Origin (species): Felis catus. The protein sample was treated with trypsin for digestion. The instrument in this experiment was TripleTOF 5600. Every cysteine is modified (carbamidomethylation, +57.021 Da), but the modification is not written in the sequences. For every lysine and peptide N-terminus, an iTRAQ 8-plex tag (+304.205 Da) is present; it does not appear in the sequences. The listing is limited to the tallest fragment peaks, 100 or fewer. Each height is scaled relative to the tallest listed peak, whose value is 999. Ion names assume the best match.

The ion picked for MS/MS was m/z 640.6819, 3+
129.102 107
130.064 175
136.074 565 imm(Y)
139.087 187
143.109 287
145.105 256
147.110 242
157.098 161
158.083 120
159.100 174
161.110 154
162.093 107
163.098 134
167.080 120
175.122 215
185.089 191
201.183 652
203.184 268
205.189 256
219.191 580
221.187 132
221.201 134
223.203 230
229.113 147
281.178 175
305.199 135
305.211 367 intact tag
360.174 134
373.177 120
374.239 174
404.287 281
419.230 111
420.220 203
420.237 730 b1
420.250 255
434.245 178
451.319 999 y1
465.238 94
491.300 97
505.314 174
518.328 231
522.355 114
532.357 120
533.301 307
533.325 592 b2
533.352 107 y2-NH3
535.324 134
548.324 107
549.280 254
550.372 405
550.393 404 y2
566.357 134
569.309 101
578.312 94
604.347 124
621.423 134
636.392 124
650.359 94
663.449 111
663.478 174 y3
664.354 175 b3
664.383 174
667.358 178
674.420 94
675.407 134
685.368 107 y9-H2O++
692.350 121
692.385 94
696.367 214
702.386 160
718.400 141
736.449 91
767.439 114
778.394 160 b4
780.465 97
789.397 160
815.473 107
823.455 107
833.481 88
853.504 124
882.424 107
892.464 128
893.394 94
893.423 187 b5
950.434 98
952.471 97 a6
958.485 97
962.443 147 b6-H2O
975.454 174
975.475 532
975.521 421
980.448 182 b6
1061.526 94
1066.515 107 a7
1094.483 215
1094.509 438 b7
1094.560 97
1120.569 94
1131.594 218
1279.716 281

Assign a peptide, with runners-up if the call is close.
DIMNDSNYIVK
Probability correct: 0.99

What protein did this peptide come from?
Macrophage colony-stimulating factor 1 receptor (CSF1R, P13369), residues 800 to 810.

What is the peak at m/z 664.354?
That peak, m/z 664.354, is b3: the first 3 residues (DIM), charge 1+.

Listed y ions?
y1, y2 and y3.